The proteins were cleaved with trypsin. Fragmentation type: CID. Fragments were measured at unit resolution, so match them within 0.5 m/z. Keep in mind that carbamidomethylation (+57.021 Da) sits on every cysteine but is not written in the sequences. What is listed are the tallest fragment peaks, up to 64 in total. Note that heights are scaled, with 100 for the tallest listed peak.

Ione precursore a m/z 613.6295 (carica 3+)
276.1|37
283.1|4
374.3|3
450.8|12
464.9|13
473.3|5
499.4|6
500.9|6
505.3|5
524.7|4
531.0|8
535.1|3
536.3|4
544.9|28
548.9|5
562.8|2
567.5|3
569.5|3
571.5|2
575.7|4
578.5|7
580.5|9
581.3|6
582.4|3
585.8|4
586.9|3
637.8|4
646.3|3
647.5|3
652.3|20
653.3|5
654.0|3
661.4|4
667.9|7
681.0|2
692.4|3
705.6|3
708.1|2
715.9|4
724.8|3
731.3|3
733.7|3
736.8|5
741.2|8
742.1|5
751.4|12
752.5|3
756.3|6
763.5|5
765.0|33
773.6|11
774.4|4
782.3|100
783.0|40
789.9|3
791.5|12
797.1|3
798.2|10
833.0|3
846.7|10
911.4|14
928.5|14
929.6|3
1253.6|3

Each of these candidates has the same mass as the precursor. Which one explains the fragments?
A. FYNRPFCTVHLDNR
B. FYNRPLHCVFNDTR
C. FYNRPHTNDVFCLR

Answer B: FYNRPLHCVFNDTR.

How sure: 99%
Matched peaks: 276.1 [y2] | 283.1 [a2] | 464.9 [b7 2+] | 505.3 [y4] | 524.7 [y8 2+] | 544.9 [b8 2+] | 652.3 [y5] | 653.3 [y5 M+1] | 661.4 [b5-NH3] | 667.9 [b10 2+] | 708.1 [y11 2+] | 751.4 [y6] | 752.5 [y6 M+1] | 763.5 [a6] | 765.0 [y12 2+] | 773.6 [b12-H2O 2+] | 782.3 [b12 2+] | 791.5 [b6] | 833.0 [b13 2+] | 846.7 [y13 2+] | 911.4 [y7] | 928.5 [b7] | 929.6 [b7 M+1]